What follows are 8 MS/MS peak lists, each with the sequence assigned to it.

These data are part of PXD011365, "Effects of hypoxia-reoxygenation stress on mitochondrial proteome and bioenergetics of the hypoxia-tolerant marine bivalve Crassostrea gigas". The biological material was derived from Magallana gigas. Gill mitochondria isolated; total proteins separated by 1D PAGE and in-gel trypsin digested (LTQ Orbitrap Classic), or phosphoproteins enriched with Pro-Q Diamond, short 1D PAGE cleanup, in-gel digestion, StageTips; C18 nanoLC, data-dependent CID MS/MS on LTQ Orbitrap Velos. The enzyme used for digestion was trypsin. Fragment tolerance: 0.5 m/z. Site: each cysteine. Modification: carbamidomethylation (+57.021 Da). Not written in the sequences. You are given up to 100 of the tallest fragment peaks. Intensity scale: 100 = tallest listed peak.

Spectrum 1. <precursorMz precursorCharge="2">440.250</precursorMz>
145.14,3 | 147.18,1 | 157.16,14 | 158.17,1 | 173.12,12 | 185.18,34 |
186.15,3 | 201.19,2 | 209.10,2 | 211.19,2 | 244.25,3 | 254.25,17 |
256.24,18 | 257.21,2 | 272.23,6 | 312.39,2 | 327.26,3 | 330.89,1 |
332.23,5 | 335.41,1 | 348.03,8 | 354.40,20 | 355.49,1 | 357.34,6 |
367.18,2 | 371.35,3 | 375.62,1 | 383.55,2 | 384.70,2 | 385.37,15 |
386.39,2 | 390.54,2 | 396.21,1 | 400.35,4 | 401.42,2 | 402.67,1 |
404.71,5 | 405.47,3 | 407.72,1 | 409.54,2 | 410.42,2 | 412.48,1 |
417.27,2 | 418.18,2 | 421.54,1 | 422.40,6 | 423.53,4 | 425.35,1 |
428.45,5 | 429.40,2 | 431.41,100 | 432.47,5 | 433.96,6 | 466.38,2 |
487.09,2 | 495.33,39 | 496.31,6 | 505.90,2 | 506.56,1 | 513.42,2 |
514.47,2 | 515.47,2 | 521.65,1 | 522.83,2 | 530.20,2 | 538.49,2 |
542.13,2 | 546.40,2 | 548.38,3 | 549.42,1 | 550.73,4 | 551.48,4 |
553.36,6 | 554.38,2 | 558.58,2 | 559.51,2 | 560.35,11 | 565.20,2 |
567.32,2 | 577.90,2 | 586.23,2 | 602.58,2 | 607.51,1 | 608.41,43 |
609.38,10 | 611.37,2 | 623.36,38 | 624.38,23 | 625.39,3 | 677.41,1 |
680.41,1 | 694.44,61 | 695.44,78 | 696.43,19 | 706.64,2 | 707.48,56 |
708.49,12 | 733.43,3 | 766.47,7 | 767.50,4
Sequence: ATVLYNAK 99%
Molecular formula: C40H66N10O12 | Matched intensity: 44% | Backbone bonds with an ion: 5 of 7 | Neutral mass: 878.485 Da
Ion assignments:
m/z 431.41: precursor-H2O 2+
m/z 707.48: y6
m/z 608.41: y5
m/z 495.33: y4
m/z 354.40: y6 2+
m/z 254.25: b3-H2O
m/z 385.37: b4
m/z 708.49: y6 M+1
m/z 173.12: b2
m/z 609.38: y5 M+1
m/z 496.31: y4 M+1
m/z 357.34: a4
m/z 272.23: b3
m/z 332.23: y3
m/z 145.14: a2
m/z 244.25: a3
m/z 548.38: b5
m/z 733.43: b7
m/z 201.19: y2-NH3
m/z 386.39: b4 M+1

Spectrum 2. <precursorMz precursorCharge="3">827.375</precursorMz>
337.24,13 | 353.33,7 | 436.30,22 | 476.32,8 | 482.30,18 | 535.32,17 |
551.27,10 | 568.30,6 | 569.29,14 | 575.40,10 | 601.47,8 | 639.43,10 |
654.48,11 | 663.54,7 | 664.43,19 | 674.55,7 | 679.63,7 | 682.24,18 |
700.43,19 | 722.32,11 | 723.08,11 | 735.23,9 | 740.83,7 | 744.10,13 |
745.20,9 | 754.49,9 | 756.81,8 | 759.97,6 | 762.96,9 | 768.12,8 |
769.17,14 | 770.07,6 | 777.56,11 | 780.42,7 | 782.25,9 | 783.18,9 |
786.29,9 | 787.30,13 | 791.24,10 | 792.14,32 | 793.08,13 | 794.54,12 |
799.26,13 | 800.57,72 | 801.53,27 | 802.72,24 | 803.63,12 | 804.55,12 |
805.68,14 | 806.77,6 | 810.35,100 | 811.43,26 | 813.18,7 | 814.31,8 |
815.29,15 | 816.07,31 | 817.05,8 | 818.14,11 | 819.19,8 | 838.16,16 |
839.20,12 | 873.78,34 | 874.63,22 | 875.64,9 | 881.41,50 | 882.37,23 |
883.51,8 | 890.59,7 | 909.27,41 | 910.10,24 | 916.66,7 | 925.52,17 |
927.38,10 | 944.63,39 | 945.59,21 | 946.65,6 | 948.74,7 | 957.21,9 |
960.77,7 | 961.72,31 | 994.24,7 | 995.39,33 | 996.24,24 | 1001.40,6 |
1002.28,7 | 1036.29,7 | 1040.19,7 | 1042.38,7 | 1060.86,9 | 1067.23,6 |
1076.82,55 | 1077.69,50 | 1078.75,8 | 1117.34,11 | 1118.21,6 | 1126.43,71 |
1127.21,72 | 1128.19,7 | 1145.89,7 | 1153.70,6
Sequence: GDRLEDLQDQSDNLAGNADMFR 90%
Molecular formula: C100H158N32O40S | Matched intensity: 25% | Backbone bonds with an ion: 9 of 21 | Neutral mass: 2479.103 Da
Ion assignments:
m/z 810.35: y7
m/z 800.57: b14 2+
m/z 1076.82: y19 2+
m/z 881.41: y8
m/z 811.43: y7 M+1
m/z 882.37: y8 M+1
m/z 799.26: b7
m/z 744.10: b13 2+
m/z 777.56: y14 2+
m/z 639.43: y5
m/z 927.38: b8
m/z 551.27: y4-NH3
m/z 957.21: b18 2+
m/z 1042.38: b9
m/z 568.30: y4

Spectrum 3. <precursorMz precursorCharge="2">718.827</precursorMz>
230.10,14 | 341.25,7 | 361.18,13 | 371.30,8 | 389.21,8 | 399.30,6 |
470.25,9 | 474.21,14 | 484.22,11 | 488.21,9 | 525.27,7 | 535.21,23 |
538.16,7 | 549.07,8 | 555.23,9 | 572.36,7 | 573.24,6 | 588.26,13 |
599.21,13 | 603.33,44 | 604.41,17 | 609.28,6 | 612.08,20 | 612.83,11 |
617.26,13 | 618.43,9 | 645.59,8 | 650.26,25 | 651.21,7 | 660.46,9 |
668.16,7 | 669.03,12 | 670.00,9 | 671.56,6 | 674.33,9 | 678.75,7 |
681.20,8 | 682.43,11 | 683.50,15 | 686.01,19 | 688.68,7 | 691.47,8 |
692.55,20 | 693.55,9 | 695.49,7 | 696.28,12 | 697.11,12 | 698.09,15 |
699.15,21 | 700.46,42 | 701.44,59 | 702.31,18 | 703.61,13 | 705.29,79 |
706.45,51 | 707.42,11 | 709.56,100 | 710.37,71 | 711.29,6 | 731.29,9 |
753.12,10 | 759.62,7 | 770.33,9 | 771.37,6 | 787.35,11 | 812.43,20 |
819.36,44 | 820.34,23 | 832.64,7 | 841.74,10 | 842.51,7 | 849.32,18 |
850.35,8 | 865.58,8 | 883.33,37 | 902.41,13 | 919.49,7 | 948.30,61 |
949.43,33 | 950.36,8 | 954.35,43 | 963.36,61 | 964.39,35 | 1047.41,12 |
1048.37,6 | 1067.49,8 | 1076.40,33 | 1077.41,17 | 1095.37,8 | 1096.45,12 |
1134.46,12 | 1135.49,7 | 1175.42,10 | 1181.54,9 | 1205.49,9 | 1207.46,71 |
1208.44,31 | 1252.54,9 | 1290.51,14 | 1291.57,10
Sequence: TQMLNQADCLDK 99%
Molecular formula: C57H97N17O22S2 | Matched intensity: 31% | Backbone bonds with an ion: 9 of 11 | Neutral mass: 1435.639 Da
Ion assignments:
m/z 709.56: precursor-H2O 2+
m/z 1207.46: y10
m/z 963.36: y8
m/z 964.39: y8 M+1
m/z 1076.40: y9
m/z 1208.44: y10 M+1
m/z 650.26: y5
m/z 535.21: y4
m/z 849.32: y7
m/z 1077.41: y9 M+1
m/z 1290.51: b11
m/z 230.10: b2
m/z 474.21: b4
m/z 361.18: b3 or y6 2+
m/z 902.41: b8
m/z 588.26: b5
m/z 787.35: b7
m/z 1175.42: b10
m/z 1291.57: b11 M+1
m/z 770.33: b7-NH3
m/z 850.35: y7 M+1
m/z 651.21: y5 M+1
m/z 668.16: y11 2+

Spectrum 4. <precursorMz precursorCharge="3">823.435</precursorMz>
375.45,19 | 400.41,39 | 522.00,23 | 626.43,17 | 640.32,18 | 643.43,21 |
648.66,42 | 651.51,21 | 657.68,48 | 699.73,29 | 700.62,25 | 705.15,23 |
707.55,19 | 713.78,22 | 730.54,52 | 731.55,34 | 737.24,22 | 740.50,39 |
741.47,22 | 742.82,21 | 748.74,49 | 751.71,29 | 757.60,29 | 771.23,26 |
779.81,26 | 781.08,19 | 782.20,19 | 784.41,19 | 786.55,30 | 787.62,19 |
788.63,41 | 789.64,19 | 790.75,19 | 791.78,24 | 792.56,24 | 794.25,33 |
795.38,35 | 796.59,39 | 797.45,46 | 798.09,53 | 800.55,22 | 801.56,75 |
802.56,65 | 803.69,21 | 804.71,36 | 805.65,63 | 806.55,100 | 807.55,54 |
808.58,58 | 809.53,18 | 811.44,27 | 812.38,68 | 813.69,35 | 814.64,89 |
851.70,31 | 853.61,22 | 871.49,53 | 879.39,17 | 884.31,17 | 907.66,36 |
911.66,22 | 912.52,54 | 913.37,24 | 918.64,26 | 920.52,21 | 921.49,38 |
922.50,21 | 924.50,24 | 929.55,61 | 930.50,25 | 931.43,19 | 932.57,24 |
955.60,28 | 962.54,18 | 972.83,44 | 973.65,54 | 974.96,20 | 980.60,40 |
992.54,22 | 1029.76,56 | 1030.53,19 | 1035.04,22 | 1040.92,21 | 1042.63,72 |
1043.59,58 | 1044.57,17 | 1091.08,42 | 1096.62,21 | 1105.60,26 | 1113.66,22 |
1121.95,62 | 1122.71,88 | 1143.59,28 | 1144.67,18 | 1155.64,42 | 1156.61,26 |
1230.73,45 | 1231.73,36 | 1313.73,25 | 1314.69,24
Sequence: INRDNLNDSISAILQASQDKPR 99%
Molecular formula: C102H174N34O37 | Matched intensity: 18% | Backbone bonds with an ion: 7 of 21 | Neutral mass: 2467.283 Da
Ion assignments:
m/z 801.56: y7
m/z 1042.63: y9 or b9
m/z 929.55: y8
m/z 730.54: y6
m/z 657.68: y12 2+ or b12 2+
m/z 1155.64: b10 or y10
m/z 400.41: y3
m/z 757.60: y14 2+
m/z 955.60: b8
m/z 1313.73: b12
m/z 930.50: y8 M+1
m/z 1314.69: b12 M+1
m/z 522.00: b9 2+ or y9 2+
m/z 705.15: b13-H2O 2+ or y13-H2O 2+
m/z 1035.04: b19 2+
m/z 643.43: y5
m/z 626.43: y5-NH3

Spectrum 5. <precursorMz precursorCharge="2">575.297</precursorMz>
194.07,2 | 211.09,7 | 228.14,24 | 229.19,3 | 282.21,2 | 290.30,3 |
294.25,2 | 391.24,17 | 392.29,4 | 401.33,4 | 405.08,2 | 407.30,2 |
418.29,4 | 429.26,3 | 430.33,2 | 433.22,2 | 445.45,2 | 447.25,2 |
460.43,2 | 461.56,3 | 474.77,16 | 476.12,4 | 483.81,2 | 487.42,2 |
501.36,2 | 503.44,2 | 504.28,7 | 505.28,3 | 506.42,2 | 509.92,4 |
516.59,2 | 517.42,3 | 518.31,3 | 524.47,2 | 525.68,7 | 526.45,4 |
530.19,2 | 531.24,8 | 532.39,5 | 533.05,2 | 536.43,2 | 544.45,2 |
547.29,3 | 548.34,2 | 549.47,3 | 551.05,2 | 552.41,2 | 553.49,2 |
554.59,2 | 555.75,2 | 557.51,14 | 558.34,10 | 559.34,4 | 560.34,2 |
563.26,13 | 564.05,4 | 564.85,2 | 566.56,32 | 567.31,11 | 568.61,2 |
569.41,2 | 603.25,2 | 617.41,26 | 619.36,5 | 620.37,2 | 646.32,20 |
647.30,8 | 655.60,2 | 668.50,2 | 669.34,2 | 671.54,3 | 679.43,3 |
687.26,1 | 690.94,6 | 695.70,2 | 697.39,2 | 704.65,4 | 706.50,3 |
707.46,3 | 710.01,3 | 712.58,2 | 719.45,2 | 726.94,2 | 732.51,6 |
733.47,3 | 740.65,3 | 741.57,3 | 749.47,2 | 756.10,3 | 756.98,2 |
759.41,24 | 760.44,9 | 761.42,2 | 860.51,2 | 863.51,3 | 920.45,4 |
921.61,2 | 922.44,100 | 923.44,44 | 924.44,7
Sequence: VQYIDLQDR 99%
Molecular formula: C50H80N14O17 | Matched intensity: 54% | Backbone bonds with an ion: 6 of 8 | Neutral mass: 1148.579 Da
Ion assignments:
m/z 922.44: y7
m/z 923.44: y7 M+1
m/z 566.56: precursor-H2O 2+
m/z 228.14: b2
m/z 759.41: y6
m/z 646.32: y5
m/z 391.24: b3
m/z 760.44: y6 M+1
m/z 531.24: y4
m/z 647.30: y5 M+1
m/z 504.28: b4
m/z 211.09: b2-NH3
m/z 732.51: b6
m/z 619.36: b5
m/z 418.29: y3
m/z 392.29: b3 M+1
m/z 290.30: y2
m/z 505.28: b4 M+1
m/z 733.47: b6 M+1
m/z 620.37: b5 M+1
m/z 860.51: b7

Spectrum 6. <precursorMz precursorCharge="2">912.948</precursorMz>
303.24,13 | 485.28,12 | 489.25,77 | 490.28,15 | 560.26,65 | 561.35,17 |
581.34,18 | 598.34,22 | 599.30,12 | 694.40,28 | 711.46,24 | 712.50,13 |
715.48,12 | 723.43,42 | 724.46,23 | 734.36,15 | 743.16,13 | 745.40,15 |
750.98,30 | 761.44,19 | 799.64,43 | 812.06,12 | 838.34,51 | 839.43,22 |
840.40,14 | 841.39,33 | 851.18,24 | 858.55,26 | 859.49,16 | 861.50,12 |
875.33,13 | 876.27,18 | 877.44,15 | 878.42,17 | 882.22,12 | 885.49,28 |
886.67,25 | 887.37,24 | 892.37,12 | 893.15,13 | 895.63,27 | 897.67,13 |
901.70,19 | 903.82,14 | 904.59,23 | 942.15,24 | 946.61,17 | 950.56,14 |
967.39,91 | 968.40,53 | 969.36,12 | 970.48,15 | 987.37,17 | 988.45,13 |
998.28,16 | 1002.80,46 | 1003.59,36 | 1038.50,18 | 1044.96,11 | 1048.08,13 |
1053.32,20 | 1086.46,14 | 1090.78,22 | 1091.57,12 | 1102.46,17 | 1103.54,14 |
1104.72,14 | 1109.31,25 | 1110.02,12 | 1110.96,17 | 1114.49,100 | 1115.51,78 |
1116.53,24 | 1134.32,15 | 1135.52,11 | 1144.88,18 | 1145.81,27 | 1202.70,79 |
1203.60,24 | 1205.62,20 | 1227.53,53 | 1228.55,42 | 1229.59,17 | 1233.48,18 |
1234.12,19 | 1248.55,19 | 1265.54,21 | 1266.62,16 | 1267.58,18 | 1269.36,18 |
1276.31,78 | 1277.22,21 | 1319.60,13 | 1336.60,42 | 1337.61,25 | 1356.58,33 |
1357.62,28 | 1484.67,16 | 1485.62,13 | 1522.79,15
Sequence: INLQELFEDYAWQR 99%
Molecular formula: C84H121N21O25 | Matched intensity: 51% | Backbone bonds with an ion: 11 of 13 | Neutral mass: 1823.881 Da
Ion assignments:
m/z 1114.49: y8
m/z 967.39: y7
m/z 1115.51: y8 M+1
m/z 489.25: y3
m/z 560.26: y4
m/z 968.40: y7 M+1
m/z 1227.53: y9
m/z 838.34: y6
m/z 799.64: y12 2+
m/z 1336.60: b11
m/z 1228.55: y9 M+1
m/z 723.43: y5
m/z 841.39: b7-NH3
m/z 1356.58: y10
m/z 1357.62: y10 M+1
m/z 694.40: b6-NH3
m/z 858.55: b7
m/z 1337.61: b11 M+1
m/z 711.46: b6
m/z 724.46: y5 M+1
m/z 598.34: b5
m/z 839.43: y6 M+1
m/z 1265.54: b10
m/z 1248.55: b10-NH3
m/z 581.34: b5-NH3
m/z 561.35: y4 M+1
m/z 1102.46: b9
m/z 1484.67: y11
m/z 859.49: b7 M+1
m/z 1266.62: b10 M+1
m/z 490.28: y3 M+1
m/z 970.48: b8-NH3
m/z 1522.79: b12
m/z 1103.54: b9 M+1
m/z 903.82: precursor-H2O 2+
m/z 1485.62: y11 M+1
m/z 1319.60: b11-NH3
m/z 303.24: y2
m/z 712.50: b6 M+1

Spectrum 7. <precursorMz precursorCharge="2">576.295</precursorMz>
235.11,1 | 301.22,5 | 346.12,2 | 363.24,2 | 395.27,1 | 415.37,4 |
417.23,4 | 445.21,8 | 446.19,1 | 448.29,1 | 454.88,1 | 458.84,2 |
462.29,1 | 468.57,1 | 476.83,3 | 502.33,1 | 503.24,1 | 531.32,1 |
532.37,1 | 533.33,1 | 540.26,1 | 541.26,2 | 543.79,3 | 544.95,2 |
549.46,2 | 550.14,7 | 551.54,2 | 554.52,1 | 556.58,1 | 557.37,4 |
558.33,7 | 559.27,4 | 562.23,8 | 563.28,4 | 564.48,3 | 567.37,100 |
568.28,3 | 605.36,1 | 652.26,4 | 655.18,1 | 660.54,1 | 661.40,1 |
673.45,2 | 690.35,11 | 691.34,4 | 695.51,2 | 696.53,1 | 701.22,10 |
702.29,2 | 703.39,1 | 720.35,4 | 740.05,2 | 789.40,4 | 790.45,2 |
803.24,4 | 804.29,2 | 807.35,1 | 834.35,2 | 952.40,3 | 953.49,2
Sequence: QAYVQFNPGK 99%
Molecular formula: C53H78N14O15 | Matched intensity: 62% | Backbone bonds with an ion: 6 of 9 | Neutral mass: 1150.575 Da
Ion assignments:
m/z 567.37: precursor-H2O 2+
m/z 690.35: y6
m/z 562.23: y5
m/z 445.21: b4-NH3
m/z 301.22: y3
m/z 563.28: y5 M+1
m/z 789.40: y7
m/z 415.37: y4
m/z 691.34: y6 M+1
m/z 720.35: b6-NH3
m/z 952.40: y8
m/z 476.83: y8 2+
m/z 834.35: b7-NH3
m/z 790.45: y7 M+1
m/z 953.49: y8 M+1
m/z 446.19: b4-NH3 M+1

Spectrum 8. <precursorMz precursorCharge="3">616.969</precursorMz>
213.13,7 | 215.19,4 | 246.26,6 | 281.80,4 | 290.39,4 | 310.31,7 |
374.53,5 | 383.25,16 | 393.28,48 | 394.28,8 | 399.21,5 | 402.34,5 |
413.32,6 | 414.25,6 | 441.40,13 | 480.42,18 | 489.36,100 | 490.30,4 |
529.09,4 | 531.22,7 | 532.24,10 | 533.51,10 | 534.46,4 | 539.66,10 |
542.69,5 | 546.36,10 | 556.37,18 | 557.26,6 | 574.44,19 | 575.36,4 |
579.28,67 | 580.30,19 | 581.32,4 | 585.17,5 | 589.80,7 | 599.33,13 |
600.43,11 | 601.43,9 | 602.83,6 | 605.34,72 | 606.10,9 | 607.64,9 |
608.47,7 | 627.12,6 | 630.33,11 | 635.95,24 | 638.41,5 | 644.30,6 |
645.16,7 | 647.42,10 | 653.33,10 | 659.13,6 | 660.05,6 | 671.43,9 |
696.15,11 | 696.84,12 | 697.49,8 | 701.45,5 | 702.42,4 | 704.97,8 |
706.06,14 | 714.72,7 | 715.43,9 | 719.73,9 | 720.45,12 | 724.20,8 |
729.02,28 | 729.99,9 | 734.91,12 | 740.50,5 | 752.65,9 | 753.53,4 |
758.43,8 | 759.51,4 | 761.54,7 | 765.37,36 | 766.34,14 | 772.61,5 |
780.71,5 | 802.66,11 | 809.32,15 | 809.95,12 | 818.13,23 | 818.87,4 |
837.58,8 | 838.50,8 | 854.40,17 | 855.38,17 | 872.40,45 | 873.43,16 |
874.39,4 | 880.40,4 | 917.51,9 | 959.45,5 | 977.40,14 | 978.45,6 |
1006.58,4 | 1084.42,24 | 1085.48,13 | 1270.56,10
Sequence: LTLLDDSNPDWWFAR 99%
Molecular formula: C86H121N21O25 | Matched intensity: 55% | Backbone bonds with an ion: 12 of 14 | Neutral mass: 1847.885 Da
Ion assignments:
m/z 489.36: y7 2+
m/z 579.28: y4
m/z 393.28: y3
m/z 872.40: b8
m/z 765.37: y5
m/z 729.02: b12 2+
m/z 635.95: b11 2+
m/z 1084.42: b10
m/z 818.13: y13 2+
m/z 580.30: y4 M+1
m/z 556.37: b5
m/z 854.40: b8-H2O
m/z 873.43: b8 M+1
m/z 383.25: y5 2+
m/z 977.40: y7
m/z 766.34: y5 M+1
m/z 1085.48: b10 M+1
m/z 441.40: b4
m/z 802.66: b13 2+
m/z 653.33: b6-H2O
m/z 1270.56: b11
m/z 647.42: y10 2+
m/z 546.36: y8 2+
m/z 671.43: b6
m/z 758.43: b7
m/z 704.97: y11 2+
m/z 394.28: y3 M+1
m/z 589.80: y9 2+
m/z 761.54: y12 2+
m/z 246.26: y2
m/z 557.26: b5 M+1
m/z 978.45: y7 M+1
m/z 413.32: a4
m/z 542.69: b10 2+
m/z 959.45: y7-H2O
m/z 215.19: b2
m/z 880.40: y6
m/z 759.51: b7 M+1